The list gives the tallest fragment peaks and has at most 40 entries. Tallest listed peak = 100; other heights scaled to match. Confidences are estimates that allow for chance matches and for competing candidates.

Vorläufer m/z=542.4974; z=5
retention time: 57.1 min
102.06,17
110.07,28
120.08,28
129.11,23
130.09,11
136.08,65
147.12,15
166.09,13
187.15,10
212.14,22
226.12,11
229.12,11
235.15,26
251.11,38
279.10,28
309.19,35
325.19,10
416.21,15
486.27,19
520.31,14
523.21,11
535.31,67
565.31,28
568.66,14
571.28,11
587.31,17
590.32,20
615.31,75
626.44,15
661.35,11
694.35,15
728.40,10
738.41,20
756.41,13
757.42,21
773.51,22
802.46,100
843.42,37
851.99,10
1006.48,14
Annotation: [(802.46, "y13^2"), (615.31, "b5"), (535.31, "y13^3"), (843.42, "b7"), (565.31, "int(PVRPD)"), (486.27, "b4"), (587.31, "a5"), (626.44, "y5"), (694.35, "int(PVRPDE)"), (520.31, "y8^2"), (1006.48, "b8"), (728.40, "b6"), (851.99, "y14^2")]
Putative peptide: LRDTELDYVPVRPDEHFIRPIK, high
Formula: C123H194N34O35 | Calculated monoisotopic mass: 2707.4446 Da | Cleavages seen: 8 of 21 | Protein: Protein panoramix (Panx, Q9W2H9) | Organism: Drosophila melanogaster | Precursor neutral mass: 2707.451 Da

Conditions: The material is from Drosophila melanogaster. Cleavage enzyme: trypsin. Spectra from Q Exactive, fragmentation method HCD.